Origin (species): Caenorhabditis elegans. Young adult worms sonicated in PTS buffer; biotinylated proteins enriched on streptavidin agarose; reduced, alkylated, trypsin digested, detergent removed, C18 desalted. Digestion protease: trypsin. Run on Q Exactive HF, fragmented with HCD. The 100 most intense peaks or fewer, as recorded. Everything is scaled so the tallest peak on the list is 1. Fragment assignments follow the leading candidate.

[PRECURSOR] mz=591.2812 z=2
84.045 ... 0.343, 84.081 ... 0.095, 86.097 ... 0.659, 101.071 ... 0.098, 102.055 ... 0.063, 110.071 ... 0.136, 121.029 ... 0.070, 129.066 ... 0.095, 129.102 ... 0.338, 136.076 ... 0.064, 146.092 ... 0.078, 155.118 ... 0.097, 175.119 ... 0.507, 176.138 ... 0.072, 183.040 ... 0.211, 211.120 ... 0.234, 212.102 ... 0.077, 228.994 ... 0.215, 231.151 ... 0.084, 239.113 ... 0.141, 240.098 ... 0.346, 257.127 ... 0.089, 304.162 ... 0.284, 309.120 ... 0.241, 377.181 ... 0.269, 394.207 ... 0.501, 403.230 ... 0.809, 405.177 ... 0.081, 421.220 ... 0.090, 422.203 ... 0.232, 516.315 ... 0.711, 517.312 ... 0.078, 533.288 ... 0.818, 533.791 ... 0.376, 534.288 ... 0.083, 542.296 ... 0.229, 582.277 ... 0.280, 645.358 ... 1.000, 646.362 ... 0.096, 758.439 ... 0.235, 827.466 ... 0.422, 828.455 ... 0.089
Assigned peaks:
175.12 y1
304.16 y2
403.23 y3
516.32 y4
645.36 y5
758.44 y6
257.13 b2
827.47 y7-H3PO4
239.11 b2-H2O
240.10 b2-NH3
101.07 a1
542.30 prec-H3PO4(2+)
582.28 prec-H2O(2+)
84.05 immonium E-H2O
86.10 immonium L/I
102.06 immonium E
646.36 y5 13C
Peptide matches:
1) QQS(+79.97)IEIVER: confident, 99%
PTMs: phosphorylation on S3; Theoretical neutral mass: 1180.5489 Da; Bond coverage: 7 of 8; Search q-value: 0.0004; From protein: MATH domain-containing protein (pqn-87, G2HK03); Observed mass: 1180.548 Da